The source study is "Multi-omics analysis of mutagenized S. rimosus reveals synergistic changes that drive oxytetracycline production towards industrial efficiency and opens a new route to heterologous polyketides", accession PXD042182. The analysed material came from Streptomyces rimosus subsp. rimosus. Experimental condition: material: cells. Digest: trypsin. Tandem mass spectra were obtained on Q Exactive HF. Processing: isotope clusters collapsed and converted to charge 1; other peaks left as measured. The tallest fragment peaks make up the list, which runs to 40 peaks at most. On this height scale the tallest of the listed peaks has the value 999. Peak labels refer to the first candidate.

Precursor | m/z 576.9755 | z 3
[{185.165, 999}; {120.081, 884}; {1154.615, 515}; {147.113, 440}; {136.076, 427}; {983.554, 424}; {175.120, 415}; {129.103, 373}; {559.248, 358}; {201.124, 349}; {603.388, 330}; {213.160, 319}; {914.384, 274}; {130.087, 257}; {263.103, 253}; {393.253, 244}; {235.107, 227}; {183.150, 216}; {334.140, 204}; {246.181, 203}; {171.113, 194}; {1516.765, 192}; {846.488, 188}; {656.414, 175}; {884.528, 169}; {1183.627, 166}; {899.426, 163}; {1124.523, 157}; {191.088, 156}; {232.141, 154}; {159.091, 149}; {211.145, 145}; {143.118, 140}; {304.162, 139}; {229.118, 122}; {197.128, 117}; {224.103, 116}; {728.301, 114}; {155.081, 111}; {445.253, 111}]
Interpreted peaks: Imm-F 120.081, y1-18 129.103, y1-17 130.087, y1 147.113, Imm-W 159.091, int PI-28 183.150, a2 185.165, y3^2+ 197.128, int PI 211.145, b2 213.160, int DF-28 235.107, y2 246.181, int DF 263.103, int DFA 334.140, y3 393.253, y5 603.388, y7 846.488, y8 983.554, y10 1183.627, y13 1516.765
Assignment: IVDFAAEHGWPIFVK
Probability: 99%
Modifications: none | Formula: C85H121N19O20 | Calculated monoisotopic mass: 1727.9035 Da | Error: +0.7 ppm | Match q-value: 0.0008 | Source protein: D-alanine--D-alanine ligase (ddl, A0ABY3YZ19) | Protein's organism: Streptomyces rimosus | Measured neutral mass: 1727.905 Da